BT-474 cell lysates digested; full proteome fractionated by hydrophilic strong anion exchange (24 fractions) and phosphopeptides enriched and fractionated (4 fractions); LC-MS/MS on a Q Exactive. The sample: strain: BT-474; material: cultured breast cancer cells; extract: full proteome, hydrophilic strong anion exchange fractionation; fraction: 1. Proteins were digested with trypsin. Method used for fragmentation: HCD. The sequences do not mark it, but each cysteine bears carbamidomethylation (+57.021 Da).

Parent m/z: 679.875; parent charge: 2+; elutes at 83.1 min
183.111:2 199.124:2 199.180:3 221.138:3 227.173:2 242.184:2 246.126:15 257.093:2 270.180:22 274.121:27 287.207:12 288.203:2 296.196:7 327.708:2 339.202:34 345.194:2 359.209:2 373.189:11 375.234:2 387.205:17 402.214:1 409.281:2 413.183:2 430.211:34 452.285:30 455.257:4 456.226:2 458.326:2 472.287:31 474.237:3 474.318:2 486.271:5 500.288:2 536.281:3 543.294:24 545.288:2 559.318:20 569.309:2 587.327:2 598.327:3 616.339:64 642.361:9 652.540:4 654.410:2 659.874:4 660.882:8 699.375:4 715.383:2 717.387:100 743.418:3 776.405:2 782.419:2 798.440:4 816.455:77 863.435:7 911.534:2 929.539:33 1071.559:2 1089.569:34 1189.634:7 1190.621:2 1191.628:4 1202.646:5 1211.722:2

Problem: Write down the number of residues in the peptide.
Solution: 12 residues long.

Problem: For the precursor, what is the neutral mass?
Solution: First m/z − 1.00728, then × 2: 1357.735 Da.

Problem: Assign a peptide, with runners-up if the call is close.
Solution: [+43.0058]-LICLVTGSPSIR (0.99)

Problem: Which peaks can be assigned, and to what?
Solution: 242.184 a2 | 246.126 IC-CO internal | 270.180 b2 | 274.121 IC internal | 288.203 y2 | 373.189 CLV internal | 375.234 y3 | 387.205 ICL internal | 402.214 a3 | 430.211 b3 | 455.257 y4-NH3 | 472.287 y4 | 474.237 CLVT internal | 486.271 ICLV internal | 536.281 y10-H2O^2 | 543.294 b4 | 545.288 y10^2 | 559.318 y5 | 598.327 y6-H2O | 616.339 y6 | 642.361 b5 | 699.375 y7-H2O | 717.387 y7 | 782.419 b7-H2O | 798.440 y8-H2O | 816.455 y8 | 911.534 y9-H2O | 929.539 y9 | 1089.569 y10 | 1202.646 y11

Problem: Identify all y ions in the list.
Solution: y2, y3, y4, y5, y6, y7, y8, y9, y10 and y11.